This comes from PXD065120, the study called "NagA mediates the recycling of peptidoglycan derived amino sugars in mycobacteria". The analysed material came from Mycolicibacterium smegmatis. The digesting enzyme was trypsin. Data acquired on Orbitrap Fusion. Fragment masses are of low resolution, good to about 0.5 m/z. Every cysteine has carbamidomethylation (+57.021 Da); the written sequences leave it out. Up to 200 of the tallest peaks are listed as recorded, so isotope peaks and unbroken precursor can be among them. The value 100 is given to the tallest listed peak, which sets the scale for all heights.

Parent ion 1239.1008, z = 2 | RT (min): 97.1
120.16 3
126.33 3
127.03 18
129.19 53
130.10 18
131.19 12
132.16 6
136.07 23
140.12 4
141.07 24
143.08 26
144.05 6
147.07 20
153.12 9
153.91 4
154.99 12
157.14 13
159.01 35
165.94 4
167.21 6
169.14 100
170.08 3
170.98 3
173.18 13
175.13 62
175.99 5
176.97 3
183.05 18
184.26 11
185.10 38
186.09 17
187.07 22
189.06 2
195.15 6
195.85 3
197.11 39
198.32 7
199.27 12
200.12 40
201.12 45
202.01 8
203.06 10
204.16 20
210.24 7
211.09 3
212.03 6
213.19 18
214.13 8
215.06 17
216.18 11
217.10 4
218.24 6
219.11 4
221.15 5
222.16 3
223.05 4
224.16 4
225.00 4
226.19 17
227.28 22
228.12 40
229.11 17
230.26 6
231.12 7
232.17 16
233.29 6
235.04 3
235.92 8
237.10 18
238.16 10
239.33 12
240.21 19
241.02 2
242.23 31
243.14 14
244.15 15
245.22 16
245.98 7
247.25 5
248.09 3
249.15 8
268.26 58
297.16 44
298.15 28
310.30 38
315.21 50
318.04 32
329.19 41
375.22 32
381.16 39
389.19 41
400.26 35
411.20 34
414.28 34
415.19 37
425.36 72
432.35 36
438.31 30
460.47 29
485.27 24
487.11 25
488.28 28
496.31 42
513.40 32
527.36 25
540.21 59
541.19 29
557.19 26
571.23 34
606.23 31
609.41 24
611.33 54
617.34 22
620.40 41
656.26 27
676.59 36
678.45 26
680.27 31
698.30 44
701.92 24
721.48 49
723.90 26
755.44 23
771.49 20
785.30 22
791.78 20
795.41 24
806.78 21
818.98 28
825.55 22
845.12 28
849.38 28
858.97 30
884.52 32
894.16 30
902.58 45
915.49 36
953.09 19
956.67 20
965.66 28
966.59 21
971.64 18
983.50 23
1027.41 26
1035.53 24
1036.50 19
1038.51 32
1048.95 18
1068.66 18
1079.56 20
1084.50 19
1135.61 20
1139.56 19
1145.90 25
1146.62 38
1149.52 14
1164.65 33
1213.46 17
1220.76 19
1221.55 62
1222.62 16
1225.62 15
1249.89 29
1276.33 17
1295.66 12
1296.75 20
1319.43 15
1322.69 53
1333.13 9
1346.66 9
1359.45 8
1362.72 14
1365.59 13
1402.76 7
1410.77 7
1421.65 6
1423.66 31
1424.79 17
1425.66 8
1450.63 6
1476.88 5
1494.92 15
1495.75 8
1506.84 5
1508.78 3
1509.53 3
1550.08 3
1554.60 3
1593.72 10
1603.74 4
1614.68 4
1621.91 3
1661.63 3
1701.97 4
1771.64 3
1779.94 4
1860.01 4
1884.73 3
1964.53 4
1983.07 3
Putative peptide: APVLDDSWVATTGEWQTSTSGLR
Estimated confidence: near certain, 99%
Explained intensity: 25%; From protein: Dihydrofolate reductase (folA, I7FC10); Protein's organism: Mycolicibacterium smegmatis; Measured neutral mass: 2476.187 Da; Residues whose order the peaks leave open: A1-P2, S18-T19, S20-L22
Labelled peaks: y1 at 175.13, y4 at 432.35, y6 at 620.40, y7 at 721.48, y8 at 849.38, y9 at 1035.53, y10 at 1164.65, y11 at 1221.55, y12 at 1322.69, y13 at 1423.66, y15 at 1593.72, y16 at 1779.94, b2 at 169.14, b3 at 268.26, b4 at 381.16, b5 at 496.31, b6 at 611.33, b7 at 698.30, b8 at 884.52, b9 at 983.50, y1-H2O at 157.14, y14-H2O at 1476.88, b7-H2O at 680.27, b13-H2O at 1295.66, a2 at 141.07, a3 at 240.21, imm. W at 159.01, y11 M+1 at 1222.62, y13 M+1 at 1424.79